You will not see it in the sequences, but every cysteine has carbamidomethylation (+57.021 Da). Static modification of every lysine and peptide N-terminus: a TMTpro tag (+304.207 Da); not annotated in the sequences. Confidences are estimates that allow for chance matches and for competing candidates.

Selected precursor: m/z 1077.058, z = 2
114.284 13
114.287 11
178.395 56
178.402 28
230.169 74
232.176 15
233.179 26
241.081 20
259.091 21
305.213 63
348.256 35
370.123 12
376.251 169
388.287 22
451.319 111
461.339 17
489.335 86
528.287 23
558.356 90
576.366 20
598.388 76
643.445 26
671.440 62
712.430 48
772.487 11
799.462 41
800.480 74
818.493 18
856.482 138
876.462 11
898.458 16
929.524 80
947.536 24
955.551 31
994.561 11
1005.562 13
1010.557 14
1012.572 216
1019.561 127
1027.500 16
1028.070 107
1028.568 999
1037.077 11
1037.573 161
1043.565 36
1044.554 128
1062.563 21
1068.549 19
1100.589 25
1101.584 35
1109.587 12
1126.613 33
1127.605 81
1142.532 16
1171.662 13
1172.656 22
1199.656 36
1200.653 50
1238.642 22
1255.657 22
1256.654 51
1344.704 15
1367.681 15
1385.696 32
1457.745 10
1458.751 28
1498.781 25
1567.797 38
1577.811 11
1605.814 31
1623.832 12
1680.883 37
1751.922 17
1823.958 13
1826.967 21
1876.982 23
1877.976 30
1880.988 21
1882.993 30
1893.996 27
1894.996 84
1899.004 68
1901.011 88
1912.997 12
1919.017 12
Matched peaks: y1 +K = 451.319, y2 +F = 598.388, y3 +N = 712.430, y4 +S = 799.462, y5 +G = 856.482, y6 +V = 955.551, y7 +G = 1012.572, y8 +N = 1126.613, y9 +E = 1255.657, b1 +A = 376.251, b2 +L = 489.335, b5 +S[Phospho]LE = 898.458, b6 +E = 1027.500, y7-H2O = 994.561, y8-NH3 = 1109.587, y10-NH3 = 1367.681, b3-H3PO4 = 558.356, b4-H3PO4 = 671.440, b5-H3PO4 = 800.480, b6-H3PO4 = 929.524, b7-H3PO4 = 1043.565, b8-H3PO4 = 1100.589, b9-H3PO4 = 1199.656, b12-H3PO4 = 1457.745, a1 = 348.256, a2 = 461.339, prec-H3PO4++ = 1028.070, prec-NH3++ = 1068.549, intact tag = 305.213, b9-H3PO4 13C = 1200.653
Assignment: ALS[Phospho]LEENGVGSNFK - 99%
Theoretical neutral mass: 2152.1062 Da; Explained intensity: 38%; Bonds covered: 11 of 13; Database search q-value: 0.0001; Species: Homo sapiens; Measured neutral mass: 2152.101 Da

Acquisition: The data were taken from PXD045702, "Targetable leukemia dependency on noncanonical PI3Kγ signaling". Sample organism: Homo sapiens. The study examines the dependency of acute leukemia cells on noncanonical PI3Kγ signaling, including PAK1 as a substrate, and the effects of the PI3Kγ inhibitor eganelisib. These runs are two injections of one TMTpro-18plex multiplexed phosphopeptide-enriched sample, so the conditions are mixed within each run. Sample conditions: extract: phosphopeptide enrichment (Fe-NTA). Peptides were generated by digestion with trypsin. Instrument: Orbitrap Fusion Lumos; fragmentation: HCD.